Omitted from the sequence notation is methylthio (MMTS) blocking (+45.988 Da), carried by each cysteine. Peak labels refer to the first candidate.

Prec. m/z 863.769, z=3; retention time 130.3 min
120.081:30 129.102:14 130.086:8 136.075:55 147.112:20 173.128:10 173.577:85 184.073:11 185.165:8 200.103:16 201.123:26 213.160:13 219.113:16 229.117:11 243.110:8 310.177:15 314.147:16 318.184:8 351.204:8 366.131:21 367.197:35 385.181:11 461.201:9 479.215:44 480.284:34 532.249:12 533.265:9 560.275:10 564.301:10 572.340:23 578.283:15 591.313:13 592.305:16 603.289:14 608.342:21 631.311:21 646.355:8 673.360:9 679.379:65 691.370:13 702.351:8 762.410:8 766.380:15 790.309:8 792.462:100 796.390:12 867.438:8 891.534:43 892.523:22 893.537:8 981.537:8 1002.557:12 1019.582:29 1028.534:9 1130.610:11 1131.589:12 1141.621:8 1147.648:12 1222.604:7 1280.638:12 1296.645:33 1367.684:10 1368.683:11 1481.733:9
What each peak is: y7 = 792.462, y6 = 679.379, Imm-Y = 136.075, b4 = 479.215, y8 = 891.534, y3 = 367.197, y4 = 480.284, y11 = 1296.645, Imm-F = 120.081, y9 = 1019.582, b2 = 201.123, int(SYD) = 366.131, y5 = 608.342, y1 = 147.112, int(AQ) = 200.103, int(AQN) = 314.147, b5 = 592.305, int(AF) = 219.113, y2 = 310.177, y1-H2O = 129.102, b6 = 691.370, int(IV) = 213.160, y5-NH3 = 591.313, y9-NH3 = 1002.557, y10 = 1147.648, y10-NH3 = 1130.610, y12 iso1 = 1368.683, int(DI) = 229.117, int(AQNA) = 385.181, a2 = 173.128, a5 = 564.301, y12 = 1367.684, b6-H2O = 673.360, y13 = 1481.733, b4-H2O = 461.201, b7 = 762.410, y1-NH3 = 130.086, int(IV-CO) = 185.165, int(QN) = 243.110, int(VAF) = 318.184, b11 = 1222.604
Top candidate: LSYDIVAFAQNACQQVLAQLGYK
ID confidence: high, 99%
Next best: none close
Theoretical neutral mass: 2588.2767 Da; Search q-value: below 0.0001; From protein: Carbohydrate sulfotransferase 1 (Chst1, Q9EQC0); Location: 364-386; Species: Mus musculus; Measured neutral mass: 2588.285 Da; Stretches of unproven order: L1-S2, Y3-D4, F8-Q10

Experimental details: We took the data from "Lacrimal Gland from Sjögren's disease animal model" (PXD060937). The sample was taken from Mus musculus. For digestion, trypsin was used. Setup: Orbitrap Fusion ETD, HCD.